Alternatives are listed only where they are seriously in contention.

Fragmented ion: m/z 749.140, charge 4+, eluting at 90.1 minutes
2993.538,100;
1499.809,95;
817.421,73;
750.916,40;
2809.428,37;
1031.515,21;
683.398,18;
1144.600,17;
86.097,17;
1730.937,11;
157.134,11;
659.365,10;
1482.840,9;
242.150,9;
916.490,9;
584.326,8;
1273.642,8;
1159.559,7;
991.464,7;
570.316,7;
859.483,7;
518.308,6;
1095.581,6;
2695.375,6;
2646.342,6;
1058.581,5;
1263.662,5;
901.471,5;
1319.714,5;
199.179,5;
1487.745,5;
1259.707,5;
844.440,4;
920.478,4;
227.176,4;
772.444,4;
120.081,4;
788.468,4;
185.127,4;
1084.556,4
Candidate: ALGGPFGEVKFC[+57.0215]PTGGVGPANIKNYMALK, 60%
Fragment annotation: Imm-L/I (86.097), Imm-F (120.081), a2 (157.134), b2 (185.127), b3 (242.150), y12 (1319.714), y17 (1730.937), y25 (2695.375), y27 (2809.428), precursor (2993.538)

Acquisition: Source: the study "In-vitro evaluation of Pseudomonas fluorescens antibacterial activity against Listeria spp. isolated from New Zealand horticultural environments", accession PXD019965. Species sampled: Pseudomonas fluorescens. The sample: material: cells; medium: BHI broth; time: 24 h growth; extract: whole-cell lysate, tryptic digest. Enzyme used for proteolysis: trypsin. Which instrument? TripleTOF 6600.